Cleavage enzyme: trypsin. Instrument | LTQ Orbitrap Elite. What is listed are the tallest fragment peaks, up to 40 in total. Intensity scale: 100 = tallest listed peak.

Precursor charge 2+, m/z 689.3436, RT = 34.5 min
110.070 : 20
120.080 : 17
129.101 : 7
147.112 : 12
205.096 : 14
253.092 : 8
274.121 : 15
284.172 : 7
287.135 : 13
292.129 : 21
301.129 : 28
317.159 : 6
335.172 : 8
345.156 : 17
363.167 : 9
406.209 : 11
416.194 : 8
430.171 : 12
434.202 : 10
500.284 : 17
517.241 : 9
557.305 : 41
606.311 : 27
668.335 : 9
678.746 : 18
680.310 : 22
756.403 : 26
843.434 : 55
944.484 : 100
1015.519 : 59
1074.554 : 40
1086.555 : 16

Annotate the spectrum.
147.11 y1 | 500.28 y4 | 557.31 y5 | 756.40 y7 | 843.43 y8 | 944.48 y9 | 1015.52 y10 | 1086.56 y11 | 205.10 b2 | 292.13 b3 | 363.17 b4 | 434.20 b5 | 129.10 y1-H2O | 668.34 y6-NH3 | 274.12 b3-H2O | 345.16 b4-H2O | 416.19 b5-H2O | 517.24 b6-H2O | 335.17 a4 | 406.21 a5 | 287.14 int SAQ | 120.08 immonium F

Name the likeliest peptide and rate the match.
FGSAATSAQGPQQK
Probability: 99%